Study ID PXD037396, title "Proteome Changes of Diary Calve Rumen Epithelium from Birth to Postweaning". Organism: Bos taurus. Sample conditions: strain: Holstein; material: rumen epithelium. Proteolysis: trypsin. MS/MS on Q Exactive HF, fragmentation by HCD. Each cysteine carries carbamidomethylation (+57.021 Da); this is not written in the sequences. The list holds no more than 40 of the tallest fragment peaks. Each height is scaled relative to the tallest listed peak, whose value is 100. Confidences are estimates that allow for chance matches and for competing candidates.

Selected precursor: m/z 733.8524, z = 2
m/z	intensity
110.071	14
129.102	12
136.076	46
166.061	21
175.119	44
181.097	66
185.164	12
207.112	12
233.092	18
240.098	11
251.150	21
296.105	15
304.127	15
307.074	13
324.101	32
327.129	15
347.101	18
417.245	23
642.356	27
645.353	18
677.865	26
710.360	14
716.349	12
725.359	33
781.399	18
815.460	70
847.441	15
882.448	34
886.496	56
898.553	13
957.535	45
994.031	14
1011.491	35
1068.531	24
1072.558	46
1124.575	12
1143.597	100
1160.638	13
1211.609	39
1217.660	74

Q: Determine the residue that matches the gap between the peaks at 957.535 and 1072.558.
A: The residue matching the gap of 115.023 is aspartate (D), residue mass 115.027.

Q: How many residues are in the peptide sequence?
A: It has 13 residues.

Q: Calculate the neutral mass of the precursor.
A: 1465.690 Da, found by subtracting 1.00728 from the m/z and multiplying the difference by 2.

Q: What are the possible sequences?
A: YCADAAGLLDLER (secure, 99%)

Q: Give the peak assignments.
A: 175.12 y1, 417.25 y3, 645.35 y5, 815.46 y7, 886.50 y8, 957.54 y9, 1072.56 y10, 1143.60 y11, 324.10 b2, 296.11 a2, 347.10 int(CAD), 136.08 immonium Y
Probable second peptide in the scan: QQSLETAMSFVAR [z=2] - 710.36 y6, 781.40 y7, 882.45 y8, 1011.49 y9, 1124.58 y10, 1211.61 y11